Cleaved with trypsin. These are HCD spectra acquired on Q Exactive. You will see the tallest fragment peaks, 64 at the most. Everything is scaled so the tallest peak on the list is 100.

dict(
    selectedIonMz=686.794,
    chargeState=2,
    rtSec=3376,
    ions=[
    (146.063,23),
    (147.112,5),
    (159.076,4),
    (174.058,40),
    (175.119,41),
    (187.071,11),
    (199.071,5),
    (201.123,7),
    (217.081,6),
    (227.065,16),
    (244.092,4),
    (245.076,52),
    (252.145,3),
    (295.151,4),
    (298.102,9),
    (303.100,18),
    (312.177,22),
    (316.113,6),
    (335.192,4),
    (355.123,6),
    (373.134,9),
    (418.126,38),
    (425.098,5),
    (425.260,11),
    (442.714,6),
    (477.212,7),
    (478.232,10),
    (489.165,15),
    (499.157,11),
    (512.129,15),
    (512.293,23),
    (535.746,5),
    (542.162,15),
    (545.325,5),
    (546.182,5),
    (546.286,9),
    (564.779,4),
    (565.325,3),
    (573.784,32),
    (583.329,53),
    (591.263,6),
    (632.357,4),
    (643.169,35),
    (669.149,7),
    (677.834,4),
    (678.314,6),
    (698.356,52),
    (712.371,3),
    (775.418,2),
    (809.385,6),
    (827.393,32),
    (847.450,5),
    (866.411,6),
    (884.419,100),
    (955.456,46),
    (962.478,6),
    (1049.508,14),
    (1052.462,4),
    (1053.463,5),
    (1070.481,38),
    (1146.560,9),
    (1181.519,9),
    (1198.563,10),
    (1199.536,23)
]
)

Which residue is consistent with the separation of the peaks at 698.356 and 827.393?
Between the peaks lies a gap of 129.037, matching glutamate (E), for which the residue mass is 129.043.

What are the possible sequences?
(ac)-MEDAGEDASIHR
Conf.: firm, 99%

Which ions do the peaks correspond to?
ion	m/z
a1+	146.063
int(AS)	159.076
b1+	174.058
y1+	175.119
int(DA)	187.071
int(SI)	201.123
int(ED-CO)	217.081
int(ED-H2O)	227.065
int(DAG)	244.092
int(ED)	245.076
y2-NH3+	295.151
int(EDA-H2O)	298.102
b2+	303.100
y2+	312.177
int(EDA)	316.113
int(EDAG)	373.134
b3+	418.126
y3+	425.260
y8++	442.714
y9++	478.232
b4+	489.165
y4+	512.293
y10++	535.746
b5+	546.182
y5-H2O+	565.325
y5+	583.329
y11-H2O++	591.263
y6+	698.356
y7-H2O+	809.385
y7+	827.393
y8-H2O+	866.411
y8+	884.419
y9+	955.456
y10-NH3+	1053.463
y10+	1070.481
y11-H2O+	1181.519
y11+	1199.536

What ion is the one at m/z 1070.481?
m/z 1070.481 corresponds to y10+, i.e. the last 10 residues (DAGEDASIHR), charge 1+.

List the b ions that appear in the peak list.
b1, b2, b3, b4 and b5.